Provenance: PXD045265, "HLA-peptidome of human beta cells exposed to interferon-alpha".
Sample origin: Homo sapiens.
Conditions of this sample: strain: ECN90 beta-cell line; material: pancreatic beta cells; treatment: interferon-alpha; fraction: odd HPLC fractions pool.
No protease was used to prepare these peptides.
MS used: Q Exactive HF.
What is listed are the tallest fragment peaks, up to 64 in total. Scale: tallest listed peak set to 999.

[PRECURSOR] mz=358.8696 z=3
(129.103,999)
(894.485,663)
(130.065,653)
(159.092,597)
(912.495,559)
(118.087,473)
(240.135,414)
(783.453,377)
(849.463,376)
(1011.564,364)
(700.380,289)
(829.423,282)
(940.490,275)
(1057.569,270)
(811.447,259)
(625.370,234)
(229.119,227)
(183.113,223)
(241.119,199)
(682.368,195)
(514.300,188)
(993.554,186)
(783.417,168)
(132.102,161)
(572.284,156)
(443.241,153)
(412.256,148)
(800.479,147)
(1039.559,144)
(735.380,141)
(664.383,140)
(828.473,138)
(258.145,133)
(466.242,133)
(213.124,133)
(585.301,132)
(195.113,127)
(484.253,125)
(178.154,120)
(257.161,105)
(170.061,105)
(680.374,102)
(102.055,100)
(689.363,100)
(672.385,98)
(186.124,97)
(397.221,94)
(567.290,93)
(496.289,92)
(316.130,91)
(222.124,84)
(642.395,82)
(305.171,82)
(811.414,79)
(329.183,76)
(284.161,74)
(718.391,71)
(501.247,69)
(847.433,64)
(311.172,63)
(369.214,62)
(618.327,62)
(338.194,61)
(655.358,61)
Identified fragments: 118.087 (y1 +V); 618.327 (y5); 689.363 (y6 +A); 258.145 (b2 +KE); 514.300 (b5 +KAG); 642.395 (b6 +K); 828.473 (b7 +W); 229.119 (y2-H2O); 240.135 (b2-H2O); 241.119 (b2-NH3); 369.214 (b3-NH3); 496.289 (b5-H2O); 625.370 (b6-NH3); 811.447 (b7-NH3); 940.490 (b8-NH3); 800.479 (a7); 257.161 (KAG internal); 311.172 (EKA-H2O internal); 329.183 (EKA internal); 443.241 (AGKW internal); 501.247 (GKWE internal); 102.055 (immonium E); 159.092 (immonium W)
Sequence: KEKAGKWEV (prob. 99%)
Molecular formula: C49H79N13O14
Intensity explained: 33%
Cleavages seen: 7 of 8
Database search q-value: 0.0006
Taxon: Homo sapiens
Measured neutral mass: 1073.587 Da